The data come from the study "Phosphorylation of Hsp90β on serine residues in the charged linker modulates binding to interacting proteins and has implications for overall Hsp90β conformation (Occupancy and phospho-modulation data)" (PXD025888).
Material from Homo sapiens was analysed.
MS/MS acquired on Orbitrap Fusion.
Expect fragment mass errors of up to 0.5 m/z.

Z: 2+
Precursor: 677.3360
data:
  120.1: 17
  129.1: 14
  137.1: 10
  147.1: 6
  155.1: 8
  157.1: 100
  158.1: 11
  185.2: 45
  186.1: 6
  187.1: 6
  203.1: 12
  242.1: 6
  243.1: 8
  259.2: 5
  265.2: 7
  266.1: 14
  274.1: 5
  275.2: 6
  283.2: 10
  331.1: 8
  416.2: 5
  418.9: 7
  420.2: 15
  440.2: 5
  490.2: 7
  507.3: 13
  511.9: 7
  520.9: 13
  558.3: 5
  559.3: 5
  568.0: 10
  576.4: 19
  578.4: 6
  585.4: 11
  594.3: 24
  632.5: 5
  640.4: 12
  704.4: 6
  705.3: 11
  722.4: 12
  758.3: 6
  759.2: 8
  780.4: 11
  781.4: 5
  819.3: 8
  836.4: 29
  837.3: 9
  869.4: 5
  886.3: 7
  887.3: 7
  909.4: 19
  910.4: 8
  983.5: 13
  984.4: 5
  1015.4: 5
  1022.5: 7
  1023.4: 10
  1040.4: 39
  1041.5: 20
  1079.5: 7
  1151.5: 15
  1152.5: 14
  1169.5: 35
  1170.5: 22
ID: AIEGFNQSSHQK[+8.0142], 0.99
Theoretical neutral mass: 1352.6564 Da
Matched intensity: 67%
Bonds covered: 10 of 11
Species: Homo sapiens
Measured neutral mass: 1352.657 Da
Order not shown by the fragments: A1-I2
Fragment assignments:
120.1 imm(F)
137.1 y1-18
155.1 y1
157.1 a2
185.2 b2
265.2 y2-18
266.1 y2-17
283.2 y2
418.9 y7^2
420.2 y3
507.3 y4
520.9 y9^2
576.4 y10-18^2 or y5-18
585.4 y10^2
594.3 y5
704.4 y6-18
705.3 y6-17
722.4 y6
836.4 y7
837.3 y7 isotope
983.5 y8
984.4 y8 isotope
1022.5 y9-18
1023.4 y9-17
1040.4 y9
1041.5 y9 isotope
1151.5 y10-18
1169.5 y10
1170.5 y10 isotope